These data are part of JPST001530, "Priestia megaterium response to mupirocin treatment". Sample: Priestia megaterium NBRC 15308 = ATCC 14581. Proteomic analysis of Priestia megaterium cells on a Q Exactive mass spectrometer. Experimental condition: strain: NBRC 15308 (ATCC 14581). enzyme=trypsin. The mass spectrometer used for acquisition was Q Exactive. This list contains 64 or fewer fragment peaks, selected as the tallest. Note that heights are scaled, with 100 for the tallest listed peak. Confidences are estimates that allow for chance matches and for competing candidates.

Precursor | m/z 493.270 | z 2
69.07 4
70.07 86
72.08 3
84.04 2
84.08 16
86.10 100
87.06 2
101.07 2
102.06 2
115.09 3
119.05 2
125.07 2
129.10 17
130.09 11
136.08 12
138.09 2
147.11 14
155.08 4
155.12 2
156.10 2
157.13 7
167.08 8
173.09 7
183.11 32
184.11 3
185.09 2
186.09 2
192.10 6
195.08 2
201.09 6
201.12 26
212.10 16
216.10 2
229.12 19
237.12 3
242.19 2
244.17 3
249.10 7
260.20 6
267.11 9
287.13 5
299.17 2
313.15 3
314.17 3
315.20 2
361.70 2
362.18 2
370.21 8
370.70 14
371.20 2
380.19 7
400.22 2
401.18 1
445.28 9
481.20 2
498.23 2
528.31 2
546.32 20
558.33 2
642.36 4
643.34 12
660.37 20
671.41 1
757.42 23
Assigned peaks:
147.11 y1 +K
260.20 y2 +L
445.28 y4 +GQ
546.32 y5 +T
660.37 y6 +N
757.42 y7 +P
229.12 b2 +ID
129.10 y1-H2O
130.09 y1-NH3
242.19 y2-H2O
528.31 y5-H2O
642.36 y6-H2O
643.34 y6-NH3
370.21 y7-H2O++
370.70 y7-NH3++
201.12 a2
184.11 int PN-CO
186.09 int GQ
212.10 int PN
216.10 int NT
287.13 int TGQ
299.17 int GQL
313.15 int PNT
400.22 int TGQL
401.18 int NTGQ
498.23 int PNTGQ
70.07 Imm-P
84.04 Imm-Q-NH3
84.08 Imm-K-NH3
86.10 Imm-L/I
87.06 Imm-N
101.07 Imm-Q
Best match: IDPNTGQLK
Confidence: high, 99%
PTMs: none
Molecular formula: C42H72N12O15
Intensity explained: 75%
Protein: Lactonase, 7-bladed beta-propeller family protein (BG04_2595, A0A0B6AJR8)
Residues: 75-83
Taxon: Priestia megaterium
Precursor neutral mass: 984.525 Da
Residues whose order the peaks leave open: I1-D2, G6-Q7